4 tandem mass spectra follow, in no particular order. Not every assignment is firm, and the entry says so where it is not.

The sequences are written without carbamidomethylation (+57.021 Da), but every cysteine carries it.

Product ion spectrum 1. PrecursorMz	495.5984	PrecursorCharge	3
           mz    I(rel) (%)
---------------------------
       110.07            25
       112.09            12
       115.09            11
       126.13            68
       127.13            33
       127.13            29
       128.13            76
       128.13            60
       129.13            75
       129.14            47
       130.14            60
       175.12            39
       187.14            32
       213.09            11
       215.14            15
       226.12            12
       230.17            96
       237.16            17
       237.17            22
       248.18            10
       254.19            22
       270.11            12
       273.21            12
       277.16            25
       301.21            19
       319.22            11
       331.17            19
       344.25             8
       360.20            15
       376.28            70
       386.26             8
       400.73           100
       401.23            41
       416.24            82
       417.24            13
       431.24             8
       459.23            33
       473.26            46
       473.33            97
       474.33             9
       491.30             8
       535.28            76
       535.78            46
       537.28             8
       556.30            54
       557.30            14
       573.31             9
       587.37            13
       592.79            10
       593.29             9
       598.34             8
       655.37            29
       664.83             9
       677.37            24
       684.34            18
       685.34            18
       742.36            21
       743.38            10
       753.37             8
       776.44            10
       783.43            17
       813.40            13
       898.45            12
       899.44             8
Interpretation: KTSRLRS[Phospho]STGRR
Reliability: doubtful
Could also be: KTSRLRSS[Phospho]TGRR [doubtful]; KTSRLRSST[Phospho]GRR [doubtful]; KTS[Phospho]RLRSSTGRR [doubtful]
The peaks do not settle the modification site.
Fragment matches for the leading candidate: 473.33 b4, 230.17 b2, 535.78 y9-H3PO4^2, 401.23 y7-H3PO4^2, 175.12 y1, 237.17 b4^2, 742.36 b6, 331.17 y2, 898.45 b8-H3PO4, 213.09 b2-NH3, 474.33 b4 13C

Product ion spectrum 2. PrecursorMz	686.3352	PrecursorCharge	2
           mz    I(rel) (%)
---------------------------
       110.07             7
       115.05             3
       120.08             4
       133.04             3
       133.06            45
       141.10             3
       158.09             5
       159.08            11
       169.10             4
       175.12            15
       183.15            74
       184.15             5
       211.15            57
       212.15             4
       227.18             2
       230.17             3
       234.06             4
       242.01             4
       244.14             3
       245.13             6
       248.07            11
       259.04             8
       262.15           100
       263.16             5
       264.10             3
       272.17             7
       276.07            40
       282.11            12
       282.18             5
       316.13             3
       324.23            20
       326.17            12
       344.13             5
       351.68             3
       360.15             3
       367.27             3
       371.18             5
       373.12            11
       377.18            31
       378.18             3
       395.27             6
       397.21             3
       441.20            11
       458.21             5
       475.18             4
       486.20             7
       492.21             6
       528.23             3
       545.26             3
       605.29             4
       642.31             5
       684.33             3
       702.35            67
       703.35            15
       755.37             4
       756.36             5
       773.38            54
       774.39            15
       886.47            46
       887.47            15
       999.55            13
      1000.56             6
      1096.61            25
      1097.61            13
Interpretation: no confident match

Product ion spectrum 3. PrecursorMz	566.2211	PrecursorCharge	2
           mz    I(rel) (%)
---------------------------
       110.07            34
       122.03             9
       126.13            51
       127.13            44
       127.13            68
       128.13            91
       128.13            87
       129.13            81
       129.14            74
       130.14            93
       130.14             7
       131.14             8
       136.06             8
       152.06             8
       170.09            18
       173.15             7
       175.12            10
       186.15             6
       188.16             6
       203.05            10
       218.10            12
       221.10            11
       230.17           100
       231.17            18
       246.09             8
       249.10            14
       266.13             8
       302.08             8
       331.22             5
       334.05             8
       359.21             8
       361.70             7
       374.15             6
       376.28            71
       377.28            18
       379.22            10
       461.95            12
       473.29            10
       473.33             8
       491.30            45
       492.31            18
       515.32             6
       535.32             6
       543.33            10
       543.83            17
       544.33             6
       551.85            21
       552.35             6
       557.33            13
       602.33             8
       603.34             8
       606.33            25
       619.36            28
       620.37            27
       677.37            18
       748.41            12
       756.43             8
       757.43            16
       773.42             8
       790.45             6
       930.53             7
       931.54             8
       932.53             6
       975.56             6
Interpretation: unassigned

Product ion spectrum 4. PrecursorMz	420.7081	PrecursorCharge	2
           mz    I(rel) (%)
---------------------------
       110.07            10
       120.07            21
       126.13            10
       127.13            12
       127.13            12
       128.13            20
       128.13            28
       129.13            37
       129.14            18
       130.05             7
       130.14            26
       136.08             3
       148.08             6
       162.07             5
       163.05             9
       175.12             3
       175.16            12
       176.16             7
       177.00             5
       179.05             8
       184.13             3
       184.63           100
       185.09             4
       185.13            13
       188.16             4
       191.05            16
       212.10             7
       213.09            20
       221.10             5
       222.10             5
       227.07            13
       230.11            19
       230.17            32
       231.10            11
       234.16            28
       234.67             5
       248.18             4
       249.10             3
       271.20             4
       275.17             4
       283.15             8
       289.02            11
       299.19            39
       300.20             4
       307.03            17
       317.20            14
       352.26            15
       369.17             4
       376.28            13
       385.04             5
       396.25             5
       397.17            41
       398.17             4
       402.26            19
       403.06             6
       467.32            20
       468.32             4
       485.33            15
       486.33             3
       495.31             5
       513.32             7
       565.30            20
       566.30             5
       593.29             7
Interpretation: KTSAPT[Phospho]R
Reliability: doubtful
Could also be: KTS[Phospho]APTR [doubtful]; GGRS[Phospho]QKK [doubtful]
Fragment matches for the leading candidate: 299.19 b3-H2O, 230.17 b2, 213.09 b2-NH3, 467.32 b5-H2O, 485.33 b5, 317.20 b3, 175.16 y1, 212.10 b2-H2O, 513.32 y5-H3PO4, 593.29 y5-H2O, 486.33 b5 13C

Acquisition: Taxon: Mus musculus. Fragment tolerance: 0.5 m/z.